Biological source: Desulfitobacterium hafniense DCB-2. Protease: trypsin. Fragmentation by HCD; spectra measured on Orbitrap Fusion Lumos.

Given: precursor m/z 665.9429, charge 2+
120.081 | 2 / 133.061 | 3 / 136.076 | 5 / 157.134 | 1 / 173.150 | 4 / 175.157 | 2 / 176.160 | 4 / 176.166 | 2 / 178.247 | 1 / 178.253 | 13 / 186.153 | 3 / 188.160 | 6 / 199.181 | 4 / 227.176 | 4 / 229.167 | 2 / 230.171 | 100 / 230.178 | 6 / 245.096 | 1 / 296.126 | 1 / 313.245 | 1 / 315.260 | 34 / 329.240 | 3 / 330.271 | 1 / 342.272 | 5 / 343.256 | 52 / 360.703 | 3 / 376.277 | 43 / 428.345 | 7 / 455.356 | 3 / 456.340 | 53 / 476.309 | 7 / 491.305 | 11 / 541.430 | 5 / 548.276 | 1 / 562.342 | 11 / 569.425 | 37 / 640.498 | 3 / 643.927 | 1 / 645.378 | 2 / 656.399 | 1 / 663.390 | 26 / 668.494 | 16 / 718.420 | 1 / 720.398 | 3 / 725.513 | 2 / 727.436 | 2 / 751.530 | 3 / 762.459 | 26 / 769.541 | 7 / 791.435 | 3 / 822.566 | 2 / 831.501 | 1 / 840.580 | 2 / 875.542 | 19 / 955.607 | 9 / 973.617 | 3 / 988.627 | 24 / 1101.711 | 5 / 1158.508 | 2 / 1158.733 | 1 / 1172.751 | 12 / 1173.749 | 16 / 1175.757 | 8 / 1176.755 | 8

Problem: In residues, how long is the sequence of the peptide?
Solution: Residue count: 8.

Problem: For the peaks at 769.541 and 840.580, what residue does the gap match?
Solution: The observed gap, 71.039, agrees with the residue mass of alanine (A), 71.037.

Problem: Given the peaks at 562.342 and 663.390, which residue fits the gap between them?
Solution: The match is threonine (T): gap 101.048, residue mass 101.048.

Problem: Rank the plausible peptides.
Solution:
- (tmt)-IIIVTADK(tmt) (99%)

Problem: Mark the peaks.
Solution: 230.171 is whole tag, 456.340 is b2, 343.256 is b1, 376.277 is y1, 569.425 is b3, 315.260 is a1, 762.459 is y5, 663.390 is y4, 988.627 is y7, 875.542 is y6, 668.494 is b4, 491.305 is y2, 562.342 is y3, 955.607 is b7, 428.345 is a2, 769.541 is b5, 541.430 is a3, 199.181 is II-CO internal, 227.176 is II internal, 640.498 is a4, 751.530 is b5-H2O, 822.566 is b6-H2O, 840.580 is b6, 645.378 is y4-H2O

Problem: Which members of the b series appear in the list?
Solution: b1, b2, b3, b4, b5, b6 and b7.

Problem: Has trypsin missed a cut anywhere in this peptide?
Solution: Zero.

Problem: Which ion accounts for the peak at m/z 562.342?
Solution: Peak m/z 562.342 -> y3: the last 3 residues (ADK), charge 1+.

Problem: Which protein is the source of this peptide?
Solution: S-layer domain protein (Dhaf_0491, B8FU09), residues 402 to 409.